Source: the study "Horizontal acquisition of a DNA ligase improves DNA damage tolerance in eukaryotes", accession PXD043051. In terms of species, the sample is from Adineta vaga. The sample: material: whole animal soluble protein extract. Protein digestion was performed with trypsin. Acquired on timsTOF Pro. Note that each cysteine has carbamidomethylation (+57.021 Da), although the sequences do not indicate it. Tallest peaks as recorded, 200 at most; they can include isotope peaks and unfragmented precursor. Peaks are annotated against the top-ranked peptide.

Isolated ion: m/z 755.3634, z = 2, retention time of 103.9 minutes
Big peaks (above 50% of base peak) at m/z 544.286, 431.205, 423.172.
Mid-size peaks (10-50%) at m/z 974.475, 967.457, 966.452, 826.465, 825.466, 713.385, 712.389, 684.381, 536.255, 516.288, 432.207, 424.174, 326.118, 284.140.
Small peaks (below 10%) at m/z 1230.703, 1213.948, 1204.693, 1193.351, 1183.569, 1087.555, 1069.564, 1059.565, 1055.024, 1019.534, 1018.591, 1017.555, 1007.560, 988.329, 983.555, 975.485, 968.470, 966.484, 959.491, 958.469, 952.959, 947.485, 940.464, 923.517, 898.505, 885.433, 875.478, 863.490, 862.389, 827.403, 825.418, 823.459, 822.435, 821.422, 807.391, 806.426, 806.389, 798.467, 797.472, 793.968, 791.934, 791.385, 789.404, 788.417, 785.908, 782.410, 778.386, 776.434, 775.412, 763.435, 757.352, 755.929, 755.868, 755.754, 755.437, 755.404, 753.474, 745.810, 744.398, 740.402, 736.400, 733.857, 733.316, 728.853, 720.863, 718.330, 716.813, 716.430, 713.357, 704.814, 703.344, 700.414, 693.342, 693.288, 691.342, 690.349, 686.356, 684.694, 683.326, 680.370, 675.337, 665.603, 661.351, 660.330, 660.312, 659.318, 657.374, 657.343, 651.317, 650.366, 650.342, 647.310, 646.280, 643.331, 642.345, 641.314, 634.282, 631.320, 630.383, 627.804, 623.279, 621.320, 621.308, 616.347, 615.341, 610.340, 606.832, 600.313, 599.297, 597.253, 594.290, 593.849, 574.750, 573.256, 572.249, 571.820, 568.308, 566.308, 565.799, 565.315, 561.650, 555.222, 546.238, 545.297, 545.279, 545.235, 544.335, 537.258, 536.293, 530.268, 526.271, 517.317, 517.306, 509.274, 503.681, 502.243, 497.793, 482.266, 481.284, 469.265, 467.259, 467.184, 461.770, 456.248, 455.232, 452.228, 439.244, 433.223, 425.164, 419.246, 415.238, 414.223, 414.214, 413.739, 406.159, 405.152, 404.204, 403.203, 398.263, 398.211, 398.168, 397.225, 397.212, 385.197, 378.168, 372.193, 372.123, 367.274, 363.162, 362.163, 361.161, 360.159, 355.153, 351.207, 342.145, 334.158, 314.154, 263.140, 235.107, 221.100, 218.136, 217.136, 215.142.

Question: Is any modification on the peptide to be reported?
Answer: No.

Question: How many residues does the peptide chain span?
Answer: It has 12 residues.

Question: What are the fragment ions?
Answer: [(326.118, "y2 +FC"), (423.172, "y3 +P"), (536.255, "y4 +L"), (683.326, "y5 +F"), (966.452, "y7 +PW"), (360.159, "b3 +DFP"), (544.286, "b5 +AL"), (827.403, "b7 +PW"), (974.475, "b8 +F"), (1087.555, "b9 +L"), (342.145, "b3-H2O"), (526.271, "b5-H2O"), (1069.564, "b9-H2O"), (235.107, "a2"), (1059.565, "a9"), (397.225, "internal-LPW"), (565.315, "internal-PALPW"), (712.389, "internal-PALPWF"), (788.417, "internal-PWFLPF"), (424.174, "y3 13C"), (537.258, "y4 13C"), (967.457, "y7 13C"), (975.485, "b8 13C")]

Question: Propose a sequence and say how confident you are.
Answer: DFPALPWFLPFC (firm)

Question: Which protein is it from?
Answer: Uncharacterized protein (EDS130_LOCUS27647, A0A814ZQL0, Adineta ricciae), residues 535 to 546 (not unique: other genes encoding it, 21).